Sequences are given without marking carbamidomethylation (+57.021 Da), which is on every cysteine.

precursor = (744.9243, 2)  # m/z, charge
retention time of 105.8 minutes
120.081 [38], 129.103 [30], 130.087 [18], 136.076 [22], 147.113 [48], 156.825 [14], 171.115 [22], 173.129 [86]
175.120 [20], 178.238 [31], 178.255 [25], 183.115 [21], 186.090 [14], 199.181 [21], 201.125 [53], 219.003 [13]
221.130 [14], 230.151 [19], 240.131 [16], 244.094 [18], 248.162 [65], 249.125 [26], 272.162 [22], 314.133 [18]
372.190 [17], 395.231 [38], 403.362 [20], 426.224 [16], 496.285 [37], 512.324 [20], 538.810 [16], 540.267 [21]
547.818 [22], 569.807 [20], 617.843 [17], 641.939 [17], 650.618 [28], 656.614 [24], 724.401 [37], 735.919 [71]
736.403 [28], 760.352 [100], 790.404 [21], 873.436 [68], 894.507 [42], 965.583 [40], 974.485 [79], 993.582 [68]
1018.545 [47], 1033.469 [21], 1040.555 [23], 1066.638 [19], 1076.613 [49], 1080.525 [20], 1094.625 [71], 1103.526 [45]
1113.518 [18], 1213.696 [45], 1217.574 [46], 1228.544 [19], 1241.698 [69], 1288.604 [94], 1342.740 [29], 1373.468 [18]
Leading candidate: LIERPDLGVTFTK 99%
Mods: none | Elemental formula: C68H113N17O20 | Calculated mass: 1487.8348 Da | Backbone bonds with an ion: 7 of 12 | Protein: Glycogenin-1 (gyg-1, H2KYQ5) | Protein positions: 73-85 | Protein's organism: Caenorhabditis elegans | Order not fixed by the main ion series: L1-R4, P5-D6, L7-G8
Annotated peaks:
y1+: 147.113
y2+: 248.162
y3+: 395.231
y4+: 496.285
b4+: 512.324
b6+: 724.401
b8+: 894.507
b9+: 993.582
b10+: 1094.625
b10++: 547.818
b11+: 1241.698
b12+: 1342.740
y1-H2O+: 129.103
y1-NH3+: 130.087
y2-H2O+: 230.151
b10-H2O+: 1076.613
b10-H2O++: 538.810
a2+: 199.181
a9+: 965.583
a11+: 1213.696
parent-H2O++: 735.919
imm F: 120.081
Further peaks fit a co-eluting peptide: TVANETLGYYMAR (2+), giving y1+ 175.120, b2+ 201.125, b3+ 272.162, y6+ 760.352, y7+ 873.436, y8+ 974.485, y9+ 1103.526, y10+ 1217.574, y11+ 1288.604

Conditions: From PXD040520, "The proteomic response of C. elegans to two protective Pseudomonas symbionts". The sample is from Caenorhabditis elegans. About 1,500 worms per replicate were lysed with SDS/guanidinium buffer, sonicated with glass beads, reduced, alkylated and digested by SP3. Label-free DDA HCD nanoLC-MS/MS used a 2 h gradient on a 50 cm C18 column with an Orbitrap Fusion Lumos. Experimental condition: material: whole body; genotype: wild type; treatment: Pseudomonas lurida MYb11; time: 12 h post L4 (young adult); medium: peptone-free medium plates. The peptides result from digestion with trypsin. Mass spectrometer: Orbitrap Fusion Lumos. Fragmentation method: HCD.